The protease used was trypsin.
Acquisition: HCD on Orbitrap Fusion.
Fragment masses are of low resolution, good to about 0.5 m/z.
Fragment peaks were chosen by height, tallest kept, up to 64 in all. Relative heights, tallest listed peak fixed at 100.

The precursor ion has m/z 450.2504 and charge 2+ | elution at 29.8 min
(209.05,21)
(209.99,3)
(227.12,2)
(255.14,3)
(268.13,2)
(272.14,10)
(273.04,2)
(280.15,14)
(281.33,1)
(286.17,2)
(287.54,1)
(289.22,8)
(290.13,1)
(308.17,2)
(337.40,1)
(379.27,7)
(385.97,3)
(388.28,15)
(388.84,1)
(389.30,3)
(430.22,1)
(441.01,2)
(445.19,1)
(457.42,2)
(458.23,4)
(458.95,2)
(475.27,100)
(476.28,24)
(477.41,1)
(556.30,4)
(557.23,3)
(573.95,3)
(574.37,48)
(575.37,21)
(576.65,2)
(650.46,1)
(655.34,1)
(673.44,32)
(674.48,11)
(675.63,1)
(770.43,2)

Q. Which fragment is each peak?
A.
289.22  y2 +NR
388.28  y3 +V
475.27  y4 +S
574.37  y5 +V
673.44  y6 +V
385.97  y7++ +P
272.14  y2-NH3
457.42  y4-H2O
458.23  y4-NH3
556.30  y5-H2O
209.05  b2-H2O
476.28  y4 M+1
575.37  y5 M+1
674.48  y6 M+1

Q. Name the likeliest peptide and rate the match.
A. EPVVSVNR
Estimated confidence: very strong

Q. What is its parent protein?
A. Protein TOPLESS (TPL, Q94AI7), residues 415 to 422 (shared; other genes: 7).

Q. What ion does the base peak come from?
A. m/z 475.27, ion y4, the last 4 residues (SVNR), charge 1+.

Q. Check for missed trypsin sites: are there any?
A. It has none.

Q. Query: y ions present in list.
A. y2, y3, y4, y5, y6 and y7.